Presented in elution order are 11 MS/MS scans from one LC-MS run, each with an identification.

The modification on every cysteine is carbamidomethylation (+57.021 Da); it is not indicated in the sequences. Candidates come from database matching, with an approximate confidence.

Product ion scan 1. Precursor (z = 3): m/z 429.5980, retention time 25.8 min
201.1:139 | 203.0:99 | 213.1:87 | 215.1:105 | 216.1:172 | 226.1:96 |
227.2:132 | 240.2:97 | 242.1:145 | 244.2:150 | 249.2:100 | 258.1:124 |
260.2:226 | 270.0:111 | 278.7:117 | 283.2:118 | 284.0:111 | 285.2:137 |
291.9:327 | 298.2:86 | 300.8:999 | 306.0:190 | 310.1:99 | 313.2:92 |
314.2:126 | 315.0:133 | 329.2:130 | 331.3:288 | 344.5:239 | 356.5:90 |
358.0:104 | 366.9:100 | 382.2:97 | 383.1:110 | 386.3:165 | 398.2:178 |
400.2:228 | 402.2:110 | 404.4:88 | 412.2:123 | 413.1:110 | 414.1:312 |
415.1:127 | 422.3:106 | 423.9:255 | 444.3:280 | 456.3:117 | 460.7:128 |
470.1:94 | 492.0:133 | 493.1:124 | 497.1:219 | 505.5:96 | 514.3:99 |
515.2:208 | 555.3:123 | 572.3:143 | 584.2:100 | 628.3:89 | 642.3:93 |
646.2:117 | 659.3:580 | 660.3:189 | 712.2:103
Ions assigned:
- 260.2: y2
- 331.3: y3
- 444.3: y4
- 572.3: y5
- 659.3: y6
- 285.2: b2
- 414.1: b3
- 515.2: b4
- 628.3: b5
- 422.3: b7 2+
- 514.3: b9 2+
- 660.3: y6 iso1
Best candidate: RKETLSQLAIK
P(correct): 99%
Molecular formula: C56H103N17O17; Backbone bonds with an ion: 8 of 10; Protein match: RNA-binding protein KhpB (khpB, Q01620); Location: 142-152

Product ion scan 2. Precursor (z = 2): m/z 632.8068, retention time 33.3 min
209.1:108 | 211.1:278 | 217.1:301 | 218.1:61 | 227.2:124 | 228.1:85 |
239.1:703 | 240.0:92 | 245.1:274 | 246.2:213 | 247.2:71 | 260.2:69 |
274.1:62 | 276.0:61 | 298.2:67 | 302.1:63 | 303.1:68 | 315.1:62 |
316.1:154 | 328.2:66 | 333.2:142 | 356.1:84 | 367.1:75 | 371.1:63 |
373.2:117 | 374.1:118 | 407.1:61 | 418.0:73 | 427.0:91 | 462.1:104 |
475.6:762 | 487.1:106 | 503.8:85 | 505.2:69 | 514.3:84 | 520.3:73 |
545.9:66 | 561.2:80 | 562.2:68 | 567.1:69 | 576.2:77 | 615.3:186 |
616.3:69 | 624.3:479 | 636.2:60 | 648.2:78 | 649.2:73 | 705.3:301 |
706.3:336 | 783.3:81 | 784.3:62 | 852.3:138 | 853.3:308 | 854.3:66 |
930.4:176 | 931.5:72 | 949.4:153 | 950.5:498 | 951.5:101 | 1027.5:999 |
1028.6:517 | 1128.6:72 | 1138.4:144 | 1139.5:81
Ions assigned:
- 246.2: y2
- 333.2: y3
- 462.1: y4
- 561.2: y5
- 648.2: y6
- 705.3: y7
- 852.3: y8
- 949.4: y9
- 475.6: y9 2+
- 316.1: b3
- 315.1: y3-H2O
- 298.2: b3-H2O
Best candidate: ADEPFGSVESVK
P(correct): 99%
Molecular formula: C55H85N13O21; Backbone bonds with an ion: 8 of 11; Protein match: Glycine cleavage system H protein (gcvH, O32174); Location: 52-63

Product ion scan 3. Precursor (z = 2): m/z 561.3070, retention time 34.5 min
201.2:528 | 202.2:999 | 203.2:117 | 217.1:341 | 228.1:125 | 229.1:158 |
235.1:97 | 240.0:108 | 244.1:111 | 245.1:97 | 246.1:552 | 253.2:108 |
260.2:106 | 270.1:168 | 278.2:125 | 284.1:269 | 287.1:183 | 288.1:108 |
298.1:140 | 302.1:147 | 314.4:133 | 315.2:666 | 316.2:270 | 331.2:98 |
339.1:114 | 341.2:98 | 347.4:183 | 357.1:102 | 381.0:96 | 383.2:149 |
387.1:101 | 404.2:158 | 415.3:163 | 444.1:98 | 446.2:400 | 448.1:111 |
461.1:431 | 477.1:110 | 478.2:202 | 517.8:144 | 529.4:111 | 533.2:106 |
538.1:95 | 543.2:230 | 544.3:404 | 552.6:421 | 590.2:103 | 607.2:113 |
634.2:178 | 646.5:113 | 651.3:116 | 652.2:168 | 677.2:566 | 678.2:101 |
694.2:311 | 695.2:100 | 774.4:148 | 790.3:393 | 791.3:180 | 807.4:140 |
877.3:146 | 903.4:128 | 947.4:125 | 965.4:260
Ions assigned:
- 331.2: y2
- 478.2: y3
- 607.2: y4
- 694.2: y5
- 807.4: y6
- 404.2: y6 2+
- 517.8: y8 2+
- 202.2: b2
- 315.2: b3
- 947.4: b8
- 298.1: b3-NH3
- 774.4: b7-NH3
- 287.1: a3
- 552.6: prec-H2O 2+
- 695.2: y5 iso1
Best candidate: SNLLSEFRR
P(correct): 99%
Molecular formula: C48H80N16O15; Backbone bonds with an ion: 8 of 8; Protein match: Putative teichuronic acid biosynthesis glycosyltransferase TuaH (tuaH, O32267); Location: 145-153

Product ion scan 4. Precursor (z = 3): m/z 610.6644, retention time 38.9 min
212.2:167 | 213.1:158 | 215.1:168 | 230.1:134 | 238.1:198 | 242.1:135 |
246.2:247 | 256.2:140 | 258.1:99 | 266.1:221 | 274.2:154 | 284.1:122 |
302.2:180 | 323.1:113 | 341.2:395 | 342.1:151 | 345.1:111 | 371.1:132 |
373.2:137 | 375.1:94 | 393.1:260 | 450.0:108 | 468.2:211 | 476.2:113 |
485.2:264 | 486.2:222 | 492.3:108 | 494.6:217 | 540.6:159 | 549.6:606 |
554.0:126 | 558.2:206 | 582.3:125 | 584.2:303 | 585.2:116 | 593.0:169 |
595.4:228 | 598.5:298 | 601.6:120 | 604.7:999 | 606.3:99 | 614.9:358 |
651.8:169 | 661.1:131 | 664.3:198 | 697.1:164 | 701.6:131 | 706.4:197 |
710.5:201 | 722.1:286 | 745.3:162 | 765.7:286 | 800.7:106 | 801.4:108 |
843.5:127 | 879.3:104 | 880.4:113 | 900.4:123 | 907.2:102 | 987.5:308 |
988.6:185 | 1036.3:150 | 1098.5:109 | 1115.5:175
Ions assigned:
- 246.2: y2
- 393.1: y3
- 492.3: y4
- 706.4: y6
- 843.5: y7
- 900.4: y8
- 987.5: y9
- 1115.5: y10
- 558.2: y10 2+
- 614.9: y11 2+
- 664.3: y12 2+
- 722.1: y13 2+
- 765.7: y14 2+
- 801.4: y15 2+
- 230.1: b2
- 371.1: b4-NH3
- 584.2: b6-H2O
- 604.7: prec-H2O 3+
- 988.6: y9 iso1
Best candidate: QTASDVIQSGHTIVFVK
P(correct): 99%
Molecular formula: C81H132N22O26; Backbone bonds with an ion: 13 of 16; Protein match: Zinc-transporting ATPase (zosA, O31688); Location: 435-451

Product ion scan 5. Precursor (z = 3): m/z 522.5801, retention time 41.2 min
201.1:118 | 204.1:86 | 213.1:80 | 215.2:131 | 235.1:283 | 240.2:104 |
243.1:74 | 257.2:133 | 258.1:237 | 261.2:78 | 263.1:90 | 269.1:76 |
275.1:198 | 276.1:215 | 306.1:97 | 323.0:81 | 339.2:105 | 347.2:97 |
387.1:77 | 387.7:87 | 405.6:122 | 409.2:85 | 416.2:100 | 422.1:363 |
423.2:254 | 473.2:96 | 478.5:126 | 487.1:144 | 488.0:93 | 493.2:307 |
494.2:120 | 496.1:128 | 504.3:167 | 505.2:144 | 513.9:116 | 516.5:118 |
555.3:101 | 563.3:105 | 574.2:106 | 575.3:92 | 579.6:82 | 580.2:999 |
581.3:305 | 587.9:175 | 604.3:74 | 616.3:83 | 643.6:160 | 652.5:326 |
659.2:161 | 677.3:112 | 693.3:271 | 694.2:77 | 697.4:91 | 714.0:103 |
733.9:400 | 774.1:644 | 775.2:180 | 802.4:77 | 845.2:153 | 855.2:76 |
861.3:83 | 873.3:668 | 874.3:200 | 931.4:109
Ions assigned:
- 275.1: y2
- 422.1: y3
- 493.2: y4
- 580.2: y5
- 693.3: y6
- 347.2: y6 2+
- 604.3: y10 2+
- 697.4: y12 2+
- 496.1: b5
- 659.2: b6
- 774.1: b7
- 873.3: b8
- 855.2: b8-H2O
- 387.7: b7 2+ or y7-H2O 2+
- 494.2: y4 iso1
- 581.3: y5 iso1
- 694.2: y6 iso1
- 775.2: b7 iso1
- 874.3: b8 iso1
Best candidate: DGDAHYDVLSAFQK
P(correct): 99%
Molecular formula: C69H100N18O24; Backbone bonds with an ion: 10 of 13; Protein match: Replication-associated recombination protein A (rarA, O34528); Location: 235-248

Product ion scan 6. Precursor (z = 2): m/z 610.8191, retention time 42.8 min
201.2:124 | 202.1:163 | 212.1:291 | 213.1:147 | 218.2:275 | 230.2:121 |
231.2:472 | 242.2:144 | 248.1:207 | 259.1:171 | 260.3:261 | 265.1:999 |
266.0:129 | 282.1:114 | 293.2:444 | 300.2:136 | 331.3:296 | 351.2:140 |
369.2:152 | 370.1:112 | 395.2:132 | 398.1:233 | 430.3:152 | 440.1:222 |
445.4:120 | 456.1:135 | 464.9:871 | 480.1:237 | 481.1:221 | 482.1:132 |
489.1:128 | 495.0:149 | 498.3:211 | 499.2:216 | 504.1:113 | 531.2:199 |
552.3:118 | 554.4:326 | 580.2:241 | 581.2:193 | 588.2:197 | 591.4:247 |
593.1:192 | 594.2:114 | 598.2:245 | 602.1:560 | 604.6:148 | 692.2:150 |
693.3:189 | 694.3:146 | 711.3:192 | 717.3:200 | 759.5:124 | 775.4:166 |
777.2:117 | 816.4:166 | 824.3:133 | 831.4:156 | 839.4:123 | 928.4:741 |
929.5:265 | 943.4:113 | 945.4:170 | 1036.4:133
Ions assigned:
- 218.2: y2
- 331.3: y3
- 430.3: y4
- 531.2: y5
- 717.3: y6
- 831.4: y7
- 928.4: y8
- 464.9: y8 2+
- 293.2: b2
- 504.1: b4
- 201.2: y2-NH3
- 265.1: a2
- 602.1: prec-H2O 2+
- 929.5: y8 iso1
Best candidate: YEPNWTVLKA
P(correct): 99%
Molecular formula: C58H85N13O16; Backbone bonds with an ion: 7 of 9; Protein match: Uncharacterized protein YdbC (ydbC, P96598); Location: 110-119

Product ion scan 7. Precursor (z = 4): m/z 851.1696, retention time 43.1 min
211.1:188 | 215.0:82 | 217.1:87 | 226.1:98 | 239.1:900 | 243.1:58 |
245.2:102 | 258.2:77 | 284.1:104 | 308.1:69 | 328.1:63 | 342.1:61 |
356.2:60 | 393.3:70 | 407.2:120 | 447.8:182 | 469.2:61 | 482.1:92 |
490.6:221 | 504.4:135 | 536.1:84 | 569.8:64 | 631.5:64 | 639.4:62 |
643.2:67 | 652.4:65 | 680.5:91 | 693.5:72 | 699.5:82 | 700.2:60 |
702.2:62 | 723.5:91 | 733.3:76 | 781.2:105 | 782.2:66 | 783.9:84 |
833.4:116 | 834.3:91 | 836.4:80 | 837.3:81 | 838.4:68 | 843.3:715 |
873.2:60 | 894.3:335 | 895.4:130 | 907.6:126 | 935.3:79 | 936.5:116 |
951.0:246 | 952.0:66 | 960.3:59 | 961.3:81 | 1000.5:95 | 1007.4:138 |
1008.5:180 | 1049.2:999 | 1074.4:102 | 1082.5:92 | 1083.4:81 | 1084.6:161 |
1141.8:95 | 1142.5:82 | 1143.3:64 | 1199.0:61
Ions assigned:
- 407.2: y3
- 536.1: y4
- 699.5: y19 3+
- 1141.8: y21 2+
- 284.1: b3
- 211.1: b4 2+
- 894.3: b8
- 447.8: b8 2+
- 1007.4: b9
- 504.4: b9 2+
- 393.3: a4
- 895.4: b8 iso1
Best candidate: LIGHSEQELLDAPVSYEAGRQETASALEMEK
P(correct): 90%
Molecular formula: C145H233N39O53S; Backbone bonds with an ion: 8 of 30; Protein match: Serine protease Do-like HtrB (htrB, Q9R9I1); Location: 29-59

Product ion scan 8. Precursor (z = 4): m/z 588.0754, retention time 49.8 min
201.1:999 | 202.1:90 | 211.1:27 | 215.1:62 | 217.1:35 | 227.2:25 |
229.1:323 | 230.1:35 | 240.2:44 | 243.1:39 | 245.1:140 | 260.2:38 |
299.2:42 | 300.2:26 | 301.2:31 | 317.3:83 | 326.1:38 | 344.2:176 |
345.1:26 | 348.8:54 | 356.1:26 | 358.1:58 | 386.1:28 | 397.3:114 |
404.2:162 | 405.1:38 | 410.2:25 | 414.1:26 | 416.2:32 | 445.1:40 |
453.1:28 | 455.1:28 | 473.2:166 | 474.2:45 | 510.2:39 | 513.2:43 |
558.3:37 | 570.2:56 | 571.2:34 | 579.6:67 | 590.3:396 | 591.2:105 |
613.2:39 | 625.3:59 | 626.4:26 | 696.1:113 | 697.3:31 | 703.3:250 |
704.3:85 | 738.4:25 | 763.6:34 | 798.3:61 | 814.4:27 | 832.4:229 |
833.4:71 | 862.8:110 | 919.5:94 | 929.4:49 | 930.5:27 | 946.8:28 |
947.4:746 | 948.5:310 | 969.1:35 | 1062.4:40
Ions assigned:
- 260.2: y2
- 397.3: y3
- 510.2: y4
- 625.3: y5
- 215.1: b2
- 414.1: b4
- 513.2: b5
- 243.1: y2-NH3
- 862.8: y14 2+ or b15 2+
Best candidate: LTAQVIEIEKPEEMIDLHLK
P(correct): 90%
Molecular formula: C105H177N25O33S; Backbone bonds with an ion: 7 of 19; Protein match: Polyketide synthase PksJ (pksJ, P40806); Location: 2787-2806

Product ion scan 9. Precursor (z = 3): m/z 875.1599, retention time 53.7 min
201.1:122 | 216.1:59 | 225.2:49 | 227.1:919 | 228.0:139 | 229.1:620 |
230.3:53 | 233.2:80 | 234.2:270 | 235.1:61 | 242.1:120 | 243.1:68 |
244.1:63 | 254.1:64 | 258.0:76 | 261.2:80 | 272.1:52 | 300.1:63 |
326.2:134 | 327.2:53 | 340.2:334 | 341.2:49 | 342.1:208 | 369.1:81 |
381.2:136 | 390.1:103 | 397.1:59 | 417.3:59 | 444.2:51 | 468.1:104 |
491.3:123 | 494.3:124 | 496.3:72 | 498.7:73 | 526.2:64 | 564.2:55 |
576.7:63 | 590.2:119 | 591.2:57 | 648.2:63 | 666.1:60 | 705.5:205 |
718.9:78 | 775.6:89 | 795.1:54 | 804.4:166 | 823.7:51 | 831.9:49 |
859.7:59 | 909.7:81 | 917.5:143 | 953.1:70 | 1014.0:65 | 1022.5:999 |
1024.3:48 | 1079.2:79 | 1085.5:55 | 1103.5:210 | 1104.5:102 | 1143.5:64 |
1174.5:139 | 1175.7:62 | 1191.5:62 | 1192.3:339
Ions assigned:
- 234.2: y2
- 381.2: y3
- 494.3: y4
- 859.7: y15 2+
- 1022.5: y18 2+
- 242.1: b2
- 468.1: b4
- 216.1: y2-H2O
- 225.2: b2-NH3
Best candidate: LKPEIPEVAENGILIRDEILFSK
P(correct): 90%
Molecular formula: C120H199N29O36; Backbone bonds with an ion: 7 of 22; Protein match: Uncharacterized protein YdhI (ydhI, O05501); Location: 135-157

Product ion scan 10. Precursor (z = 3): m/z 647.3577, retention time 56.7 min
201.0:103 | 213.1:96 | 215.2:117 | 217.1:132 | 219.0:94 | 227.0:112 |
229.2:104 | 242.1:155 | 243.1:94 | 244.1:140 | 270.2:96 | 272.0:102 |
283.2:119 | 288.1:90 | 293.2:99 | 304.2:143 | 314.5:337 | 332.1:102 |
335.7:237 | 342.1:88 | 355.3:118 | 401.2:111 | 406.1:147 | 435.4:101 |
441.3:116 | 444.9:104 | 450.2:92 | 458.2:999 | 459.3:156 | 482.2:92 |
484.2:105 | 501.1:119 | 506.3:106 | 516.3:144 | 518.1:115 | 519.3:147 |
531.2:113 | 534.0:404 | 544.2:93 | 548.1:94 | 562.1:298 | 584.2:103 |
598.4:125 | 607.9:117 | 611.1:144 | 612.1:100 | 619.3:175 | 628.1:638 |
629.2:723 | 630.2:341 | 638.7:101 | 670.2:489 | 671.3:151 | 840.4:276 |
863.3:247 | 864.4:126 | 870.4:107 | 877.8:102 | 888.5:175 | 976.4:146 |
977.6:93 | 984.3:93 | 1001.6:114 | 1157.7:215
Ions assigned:
- 304.2: y2
- 458.2: y4
- 670.2: y6
- 840.4: y8
- 888.5: b8
- 444.9: b8 2+
- 1001.6: b9
- 1157.7: b11
- 335.7: y6 2+ or b6-H2O 2+
- 459.3: y4 iso1
Best candidate: KEVLSMLSLVGIPDPGER
P(correct): 90%
Molecular formula: C85H146N22O27S; Backbone bonds with an ion: 7 of 17; Protein match: Dipeptide transport ATP-binding protein DppD (dppD, P26905); Location: 131-148

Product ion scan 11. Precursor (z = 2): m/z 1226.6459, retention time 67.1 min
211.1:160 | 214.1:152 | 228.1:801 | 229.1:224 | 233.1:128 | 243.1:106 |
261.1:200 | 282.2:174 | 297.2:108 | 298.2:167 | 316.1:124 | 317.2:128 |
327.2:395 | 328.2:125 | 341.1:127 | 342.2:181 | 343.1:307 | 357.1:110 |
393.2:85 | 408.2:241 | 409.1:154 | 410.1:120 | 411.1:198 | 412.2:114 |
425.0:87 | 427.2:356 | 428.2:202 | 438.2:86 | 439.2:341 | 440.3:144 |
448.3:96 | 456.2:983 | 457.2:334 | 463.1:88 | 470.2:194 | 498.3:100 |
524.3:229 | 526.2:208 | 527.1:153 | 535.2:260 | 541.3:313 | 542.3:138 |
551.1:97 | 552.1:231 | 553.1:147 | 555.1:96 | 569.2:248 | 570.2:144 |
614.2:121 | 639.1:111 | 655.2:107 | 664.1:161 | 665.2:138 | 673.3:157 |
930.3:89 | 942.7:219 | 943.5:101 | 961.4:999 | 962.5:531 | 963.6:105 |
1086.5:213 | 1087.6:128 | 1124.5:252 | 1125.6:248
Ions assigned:
- 317.2: y3
- 448.3: y4
- 535.2: y5
- 961.4: y9
- 1124.5: y10
- 228.1: b2
- 327.2: b3
- 456.2: b4
- 569.2: b5
- 211.1: b2-NH3
- 438.2: b4-H2O
- 439.2: b4-NH3
- 541.3: a5
- 457.2: b4 iso1
- 962.5: y9 iso1
Best candidate: LNVELPLSEVFSYPTVESMAVK
P(correct): 90%
Molecular formula: C112H178N24O35S; Backbone bonds with an ion: 9 of 21; Protein match: Plipastatin synthase subunit B (ppsB, P39846); Location: 1014-1035

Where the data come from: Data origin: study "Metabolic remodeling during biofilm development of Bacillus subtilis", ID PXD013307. Species: Bacillus subtilis subsp. subtilis NCIB 3610 = ATCC 6051 = DSM 10. Conditions of this sample: strain: NCIB 3610; material: pellicle biofilm cells; time: 28 h. Digested with trypsin. Peptide fragmentation: HCD. The fragment scans are low resolution (about ±0.5 m/z).